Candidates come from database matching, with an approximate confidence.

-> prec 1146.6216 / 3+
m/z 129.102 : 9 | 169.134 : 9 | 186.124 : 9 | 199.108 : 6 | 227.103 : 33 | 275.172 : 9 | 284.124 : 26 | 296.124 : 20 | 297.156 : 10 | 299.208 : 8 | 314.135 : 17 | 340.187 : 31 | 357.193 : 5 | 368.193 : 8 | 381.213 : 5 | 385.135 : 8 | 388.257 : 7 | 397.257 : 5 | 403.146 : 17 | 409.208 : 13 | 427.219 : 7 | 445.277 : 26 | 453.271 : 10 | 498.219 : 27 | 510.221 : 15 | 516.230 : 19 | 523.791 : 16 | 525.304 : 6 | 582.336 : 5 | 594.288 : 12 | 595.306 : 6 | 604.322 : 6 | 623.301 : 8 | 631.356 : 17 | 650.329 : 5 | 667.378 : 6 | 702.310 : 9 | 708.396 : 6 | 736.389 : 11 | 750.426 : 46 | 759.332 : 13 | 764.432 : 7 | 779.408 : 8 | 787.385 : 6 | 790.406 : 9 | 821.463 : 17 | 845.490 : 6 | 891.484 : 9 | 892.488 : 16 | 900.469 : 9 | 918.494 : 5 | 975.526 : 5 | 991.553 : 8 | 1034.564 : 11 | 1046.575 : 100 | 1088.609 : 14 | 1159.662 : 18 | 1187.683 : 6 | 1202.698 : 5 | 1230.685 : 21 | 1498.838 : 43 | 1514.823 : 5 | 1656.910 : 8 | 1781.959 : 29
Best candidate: (+43.01)-VLGKPEPAAQPVPESLPGEPEILPQAPANAHLK
Estimated probability: 0.90
Alternatives: n/a
Calculated monoisotopic mass: 3436.8355 Da
Bond coverage: 12 of 32
Neutral mass: 3436.843 Da
Order not shown by the fragments: V1-E6, A8-Q10, P11-V12, P13-L16, P17-E19, P20-I22, P24-Q25, P27-A28, N29-A30, H31-K33
Peak labels:
y1-H2O	129.102
internal PGE	284.124
internal PES-H2O	296.124
internal AQP	297.156
internal LGK	299.208
internal PES	314.135
internal PEI	340.187
internal PAAQ	368.193
y3	397.257
internal PESL	427.219
internal PEIL	453.271
internal PGEPE	510.221
y10^2+	523.791
y5	582.336
internal PEPAAQ	594.288
internal PANAHL	604.322
internal PGEPEI	623.301
b6	667.378
y7	750.426
b7	764.432
y8	821.463
y17^2+	891.484
b10	1034.564
y10	1046.575
y11	1159.662
a12	1202.698
b12	1230.685
y14	1498.838
b16	1656.910
y17	1781.959

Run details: The specimen is from Homo sapiens. Sample details: clinical group: histologically normal; time: adult; material: CD4+ T cells; extract: basic reversed-phase peptide fractionation; method: basic reversed-phase fractionation, LTQ Orbitrap Elite; fraction: 09. Proteins were digested with trypsin. These are HCD spectra.